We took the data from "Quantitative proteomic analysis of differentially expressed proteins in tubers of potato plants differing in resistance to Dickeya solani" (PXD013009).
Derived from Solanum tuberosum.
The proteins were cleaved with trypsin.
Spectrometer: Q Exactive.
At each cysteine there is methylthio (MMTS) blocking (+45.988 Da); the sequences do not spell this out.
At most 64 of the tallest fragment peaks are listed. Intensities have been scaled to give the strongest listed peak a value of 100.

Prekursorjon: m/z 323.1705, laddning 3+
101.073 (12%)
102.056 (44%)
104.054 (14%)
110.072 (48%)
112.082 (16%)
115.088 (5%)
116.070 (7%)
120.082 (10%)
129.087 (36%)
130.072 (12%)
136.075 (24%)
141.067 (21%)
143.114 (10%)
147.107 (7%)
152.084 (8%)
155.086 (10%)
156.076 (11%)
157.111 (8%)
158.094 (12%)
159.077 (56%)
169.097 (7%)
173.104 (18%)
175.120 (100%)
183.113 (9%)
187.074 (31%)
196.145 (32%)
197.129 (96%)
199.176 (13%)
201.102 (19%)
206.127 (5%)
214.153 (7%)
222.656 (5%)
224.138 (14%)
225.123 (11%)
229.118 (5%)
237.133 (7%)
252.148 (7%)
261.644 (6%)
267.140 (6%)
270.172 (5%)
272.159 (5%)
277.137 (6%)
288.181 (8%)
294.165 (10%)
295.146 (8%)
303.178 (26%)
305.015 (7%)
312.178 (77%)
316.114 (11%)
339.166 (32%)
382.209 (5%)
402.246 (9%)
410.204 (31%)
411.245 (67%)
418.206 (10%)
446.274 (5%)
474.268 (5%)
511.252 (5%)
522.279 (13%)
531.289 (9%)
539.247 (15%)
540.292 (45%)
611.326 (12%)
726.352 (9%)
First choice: QLDAEVHR - 99%
Elemental formula: C40H66N14O14; Precursor error: +1.4 ppm; Cleavages seen: 6 of 7; Observed mass: 966.490 Da; Order not fixed by the main ion series: Q1-L2
Annotated peaks: [(175.120, "y1"), (312.178, "y2"), (411.245, "y3"), (110.072, "imm H"), (540.292, "y4"), (102.056, "imm E"), (339.166, "b3-H2O"), (410.204, "b4-H2O"), (539.247, "b5-H2O"), (224.138, "b2-H2O"), (522.279, "y4-H2O"), (611.326, "y5"), (158.094, "y1-NH3"), (225.123, "b2-NH3"), (316.114, "int(DAE)"), (294.165, "y2-H2O"), (726.352, "y6"), (295.146, "y2-NH3"), (214.153, "a2"), (237.133, "int(VH)"), (261.644, "y4-H2O^2"), (229.118, "int(LD)"), (206.127, "y3^2")]